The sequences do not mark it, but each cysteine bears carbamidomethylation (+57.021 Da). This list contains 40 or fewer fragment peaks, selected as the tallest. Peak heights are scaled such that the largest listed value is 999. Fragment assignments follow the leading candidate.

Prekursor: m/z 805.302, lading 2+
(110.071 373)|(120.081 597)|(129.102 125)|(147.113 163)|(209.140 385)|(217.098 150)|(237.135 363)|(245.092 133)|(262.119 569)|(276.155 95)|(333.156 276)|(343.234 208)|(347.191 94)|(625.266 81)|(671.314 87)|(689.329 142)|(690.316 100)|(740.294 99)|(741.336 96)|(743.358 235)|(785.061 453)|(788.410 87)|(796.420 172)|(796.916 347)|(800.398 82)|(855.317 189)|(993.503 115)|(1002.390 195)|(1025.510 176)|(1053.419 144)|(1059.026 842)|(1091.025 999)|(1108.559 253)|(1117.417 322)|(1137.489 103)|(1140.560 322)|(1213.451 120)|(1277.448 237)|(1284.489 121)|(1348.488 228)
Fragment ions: 147.113 = y1, 276.155 = y2, 347.191 = y3, 625.266 = y5, 740.294 = y6, 855.317 = y7, 1002.390 = y8, 1117.417 = y9, 1277.448 = y10, 1348.488 = y11, 262.119 = b2, 333.156 = b3, 129.102 = y1-H2O, 1053.419 = y9-CH4SO, 1213.451 = y10-CH4SO, 1284.489 = y11-CH4SO, 245.092 = b2-NH3, 120.081 = F immonium
Potential peptides:
1. FNACDFDDMM[Oxidation]AEK [55%]
2. FNACDFDDM[Oxidation]MAEK [40%]

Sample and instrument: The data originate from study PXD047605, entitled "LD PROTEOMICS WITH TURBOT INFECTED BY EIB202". The sample was obtained from Scophthalmus maximus. Conditions of this sample: material: liver lipid droplets; time: 48 hours post-injection; treatment: PBS injection (control). Digestion: trypsin. Setup: Q Exactive HF, HCD.